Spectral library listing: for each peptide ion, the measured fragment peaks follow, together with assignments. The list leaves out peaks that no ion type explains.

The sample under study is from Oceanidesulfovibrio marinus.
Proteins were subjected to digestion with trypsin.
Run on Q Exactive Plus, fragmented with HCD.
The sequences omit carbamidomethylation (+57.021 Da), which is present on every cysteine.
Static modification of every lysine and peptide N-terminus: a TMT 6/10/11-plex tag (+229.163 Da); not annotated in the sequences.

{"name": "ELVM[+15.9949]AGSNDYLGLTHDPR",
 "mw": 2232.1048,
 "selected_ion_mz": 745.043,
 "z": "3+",
 "mz_values": [110.071,136.075,175.119,230.077,230.170,239.113,253.093,254.161,255.144,272.171,317.108,354.140,359.212,374.130,472.296,543.369,571.364,625.304,654.401,718.400,725.441,738.388,782.461,789.436,795.410,846.459,908.495,933.488,972.967,981.477,1071.551,1098.564,1162.562,1325.622],
 "intensity_values": [33,114,80,15,27,13,47,17,27,999,16,55,22,19,38,20,103,34,20,69,14,12,13,42,110,28,44,15,13,61,15,25,41,19],
 "ion": ["H immonium","Y immonium","y1","ND internal","whole tag","TH internal","HD internal","y2-H2O","y2-NH3","y2","SND internal","THD internal","b1","GSND internal","b2","a3","b3","y5","b4-CH4SO","b4","b5-CH4SO","y6","b6-CH4SO","b5","y7","b6","y8","b7","b16-NH3 2+","b16 2+","y9","b9-CH4SO","b9","b10"]}
Match confidence: almost certain

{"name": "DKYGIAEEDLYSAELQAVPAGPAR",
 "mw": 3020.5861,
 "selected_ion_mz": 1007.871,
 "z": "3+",
 "mz_values": [136.075,175.119,230.170,242.149,284.663,288.119,313.186,343.208,345.196,400.229,461.773,471.267,518.315,551.292,553.833,568.319,618.355,667.388,682.876,738.425,740.389,796.931,849.456,866.483,878.463,912.974,921.979,948.492,957.497,979.568,1001.865,1022.019,1035.626,1078.561,1106.656,1108.609,1142.590,1178.108,1179.644,1227.643,1235.703,1266.678,1429.741,1479.772,1542.827,1592.852,1755.912],
 "intensity_values": [34,53,50,22,21,22,21,31,100,72,27,33,70,53,76,999,125,193,123,274,758,461,35,252,284,117,170,147,83,179,47,340,30,130,22,138,140,137,131,99,19,188,93,36,39,25,18],
 "ion": ["Y immonium","y1","whole tag","LQ internal","y6 2+","SAE internal","LQA internal","y3","b1","y4","b4 2+","y5","b5 2+","y6-NH3","b6 2+","y6","b7 2+","y7","b8 2+","y8","b9 2+","b10 2+","y9-NH3","y9","b11 2+","b12-H2O 2+","b12 2+","b13-H2O 2+","b13 2+","y10","parent-H2O 3+","b14 2+","b5","b15 2+","b6","y11","b16 2+","b17 2+","y12","b18 2+","b7","y13","y14","b9","y15","b10","b11"]}
Match confidence: almost certain

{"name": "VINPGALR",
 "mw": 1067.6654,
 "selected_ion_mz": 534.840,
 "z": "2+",
 "mz_values": [112.087,158.092,175.119,230.170,271.176,301.243,329.238,442.322,496.286,513.314,526.329,556.365,627.357,710.440,740.441,753.483,781.477,894.565],
 "intensity_values": [83,172,999,490,180,192,319,152,90,149,69,365,113,107,250,59,285,70],
 "ion": ["R-NH3 immonium","y1-NH3","y1","whole tag","y2-NH3","a1","b1","b2","y5-NH3","y5","parent-NH3 2+","b3","y6","b5","y7","a6","b6","b7"]}
Match confidence: almost certain

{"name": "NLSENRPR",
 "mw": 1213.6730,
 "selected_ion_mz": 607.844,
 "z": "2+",
 "mz_values": [112.087,157.108,175.119,230.170,254.161,255.145,272.171,316.218,344.212,428.272,429.301,457.296,472.259,525.290,542.316,544.333,598.838,599.331,673.372,758.391,787.413,871.474,926.486,943.516],
 "intensity_values": [24,38,55,116,18,30,179,19,86,22,19,52,74,26,98,46,334,999,142,33,36,23,20,45],
 "ion": ["R-NH3 immonium","y1-H2O","y1","whole tag","y2-H2O","y2-NH3","y2","a1","b1","y3","a2","b2","b6 2+","y4-NH3","y4","b3","parent-H2O 2+","parent-NH3 2+","b4","y6","b5","y7","b6-NH3","b6"]}
Match confidence: almost certain

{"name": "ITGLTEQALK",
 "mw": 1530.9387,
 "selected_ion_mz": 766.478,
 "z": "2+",
 "mz_values": [101.071,230.170,315.259,343.254,376.275,444.301,473.328,489.359,501.323,560.397,614.407,688.456,715.455,757.473,817.501,844.497,918.545,972.557,1043.593,1088.650,1156.686,1189.699],
 "intensity_values": [98,999,278,639,659,165,70,199,114,153,179,152,80,212,87,121,159,90,119,116,101,265],
 "ion": ["Q immonium","whole tag","a1","b1","y1","b2","a3","y2","b3","y3","b4","y4","b5","parent-H2O 2+","y5","b6","y6","b7","b8","y8","b9","y9"]}
Match confidence: almost certain

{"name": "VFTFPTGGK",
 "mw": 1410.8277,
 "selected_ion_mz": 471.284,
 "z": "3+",
 "mz_values": [120.081,230.170,301.243,329.238,376.275,433.297,476.307,490.319,549.358,559.344,573.355,577.355,591.366,670.408,688.420,696.428,706.413,724.423],
 "intensity_values": [999,421,75,193,413,235,252,547,83,250,47,716,374,136,127,170,115,357],
 "ion": ["F immonium","whole tag","a1","b1","y1","y2","b2","y3","a3","b3-H2O","y4-H2O","b3","y4","y5-H2O","y5","a4","b4-H2O","b4"]}
Match confidence: almost certain